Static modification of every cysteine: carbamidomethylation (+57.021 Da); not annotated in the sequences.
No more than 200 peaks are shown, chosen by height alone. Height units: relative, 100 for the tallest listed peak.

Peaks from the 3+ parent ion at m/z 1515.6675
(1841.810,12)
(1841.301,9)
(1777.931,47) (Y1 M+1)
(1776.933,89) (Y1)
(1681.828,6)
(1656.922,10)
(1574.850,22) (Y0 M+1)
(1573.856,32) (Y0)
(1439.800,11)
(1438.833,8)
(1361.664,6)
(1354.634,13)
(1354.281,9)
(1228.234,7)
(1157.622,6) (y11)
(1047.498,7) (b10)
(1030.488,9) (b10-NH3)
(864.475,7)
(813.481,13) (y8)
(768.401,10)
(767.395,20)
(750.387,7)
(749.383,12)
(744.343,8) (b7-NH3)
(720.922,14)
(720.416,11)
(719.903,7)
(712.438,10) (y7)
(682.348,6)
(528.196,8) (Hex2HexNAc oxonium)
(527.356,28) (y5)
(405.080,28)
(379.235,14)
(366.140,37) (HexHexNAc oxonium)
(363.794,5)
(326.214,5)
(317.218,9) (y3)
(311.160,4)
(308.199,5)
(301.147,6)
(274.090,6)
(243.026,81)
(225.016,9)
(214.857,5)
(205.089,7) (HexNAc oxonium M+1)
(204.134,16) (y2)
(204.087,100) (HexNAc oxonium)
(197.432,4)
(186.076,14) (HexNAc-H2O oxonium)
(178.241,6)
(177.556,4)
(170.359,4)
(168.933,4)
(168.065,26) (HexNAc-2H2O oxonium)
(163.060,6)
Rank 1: GVFITNETGQPLIGK with an N-glycan of about 2969 Da, composition not settled, taking the precursor as the M+2 isotope peak 0.90
Neutral mass: 4543.981 Da

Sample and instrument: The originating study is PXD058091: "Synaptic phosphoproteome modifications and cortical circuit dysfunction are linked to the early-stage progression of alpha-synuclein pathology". Species sampled: Mus musculus. Conditions of this sample: strain: C57; material: sensorimotor cortex homogenate; treatment: monomeric alpha-synuclein (control); time: 3 months post-injection; extract: phosphopeptide enrichment (PolyMAC). The protease used was trypsin. Run on Orbitrap Fusion Lumos, fragmented with HCD.